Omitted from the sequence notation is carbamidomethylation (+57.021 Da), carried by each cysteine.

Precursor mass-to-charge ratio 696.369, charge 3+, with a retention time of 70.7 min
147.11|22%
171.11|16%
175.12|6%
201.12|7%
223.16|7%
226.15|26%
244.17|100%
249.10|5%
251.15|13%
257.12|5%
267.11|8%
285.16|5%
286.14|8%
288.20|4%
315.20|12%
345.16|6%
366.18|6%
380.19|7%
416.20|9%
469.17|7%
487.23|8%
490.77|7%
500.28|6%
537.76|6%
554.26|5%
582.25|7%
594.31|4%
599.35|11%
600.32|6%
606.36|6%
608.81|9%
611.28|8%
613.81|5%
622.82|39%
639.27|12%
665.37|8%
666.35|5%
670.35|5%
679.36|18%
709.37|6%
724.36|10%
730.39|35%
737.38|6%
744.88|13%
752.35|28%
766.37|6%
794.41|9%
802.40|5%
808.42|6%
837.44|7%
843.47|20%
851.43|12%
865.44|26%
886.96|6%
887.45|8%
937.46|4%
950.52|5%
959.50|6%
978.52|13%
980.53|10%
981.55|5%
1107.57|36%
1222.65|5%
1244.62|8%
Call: GLDTDHLIIEHIMVNAAPK (confident)
Formula: C92H151N25O28S; Intensity explained: 82%; Bond coverage: 15 of 18; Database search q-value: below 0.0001; Source protein: Large ribosomal subunit protein uL22 (DPMN_110398, A0A9D4KBY9); Location: 106-124; Observed mass: 2086.085 Da; Residues the ladder does not order: G1-L2, T4-H6
Ions assigned:
147.11|22% (y1)
171.11|16% (b2)
175.12|6% (?)
201.12|7% (?)
223.16|7% (int(HL-CO))
226.15|26% (y2-H2O)
244.17|100% (y2)
249.10|5% (int(EH-H2O))
251.15|13% (int(HL))
257.12|5% (int(NAA))
267.11|8% (int(EH))
285.16|5% (int(VNA))
286.14|8% (b3)
288.20|4% (?)
315.20|12% (y3)
345.16|6% (int(MVN))
366.18|6% (int(DHL))
380.19|7% (int(IEH))
416.20|9% (int(MVNA))
469.17|7% (int(DTDH))
487.23|8% (?)
490.77|7% (y9++)
500.28|6% (y5)
537.76|6% (?)
554.26|5% (?)
582.25|7% (?)
594.31|4% (?)
599.35|11% (y6)
600.32|6% (?)
606.36|6% (?)
608.81|9% (?)
611.28|8% (a6)
613.81|5% (b11-H2O++)
622.82|39% (b11++)
639.27|12% (b6)
665.37|8% (?)
666.35|5% (?)
670.35|5% (b12-H2O++)
679.36|18% (b12++)
709.37|6% (?)
724.36|10% (a7)
730.39|35% (y7)
737.38|6% (?)
744.88|13% (b13++)
752.35|28% (b7)
766.37|6% (?)
794.41|9% (b14++)
802.40|5% (?)
808.42|6% (?)
837.44|7% (a8)
843.47|20% (y8)
851.43|12% (b15++)
865.44|26% (b8)
886.96|6% (b16++)
887.45|8% (?)
937.46|4% (?)
950.52|5% (?)
959.50|6% (?)
978.52|13% (b9)
980.53|10% (y9)
981.55|5% (?)
1107.57|36% (b10)
1222.65|5% (y11)
1244.62|8% (b11)

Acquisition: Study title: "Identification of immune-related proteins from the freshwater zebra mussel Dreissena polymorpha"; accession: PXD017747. Species: Dreissena polymorpha. Protease for the digest: trypsin. Run on Q Exactive HF.